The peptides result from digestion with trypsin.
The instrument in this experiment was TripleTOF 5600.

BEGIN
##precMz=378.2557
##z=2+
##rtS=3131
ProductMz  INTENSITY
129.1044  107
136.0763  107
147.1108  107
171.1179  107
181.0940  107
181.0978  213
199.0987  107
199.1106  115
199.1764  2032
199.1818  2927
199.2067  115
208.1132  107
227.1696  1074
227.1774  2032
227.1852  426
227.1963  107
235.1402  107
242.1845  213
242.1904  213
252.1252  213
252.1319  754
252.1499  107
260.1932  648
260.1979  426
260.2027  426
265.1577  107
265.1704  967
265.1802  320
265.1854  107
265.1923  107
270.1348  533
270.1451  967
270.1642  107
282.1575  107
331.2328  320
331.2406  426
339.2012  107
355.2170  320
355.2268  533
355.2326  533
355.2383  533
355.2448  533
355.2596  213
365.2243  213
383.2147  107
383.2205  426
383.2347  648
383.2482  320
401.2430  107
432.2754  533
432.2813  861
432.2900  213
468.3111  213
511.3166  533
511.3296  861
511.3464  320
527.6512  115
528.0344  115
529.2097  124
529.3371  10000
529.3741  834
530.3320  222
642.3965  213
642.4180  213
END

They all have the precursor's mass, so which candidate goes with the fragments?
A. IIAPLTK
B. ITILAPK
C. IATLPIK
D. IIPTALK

D, IIPTALK.

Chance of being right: 99%
Peak labels: 147.1108 -> y1, 199.1818 -> a2, 227.1774 -> b2, 242.1845 -> y2-H2O, 252.1319 -> PTA-H2O internal, 260.1979 -> y2, 265.1704 -> y5²⁺, 270.1451 -> PTA internal, 331.2328 -> y3, 432.2813 -> y4, 511.3296 -> y5-H2O, 529.3371 -> y5, 642.4180 -> y6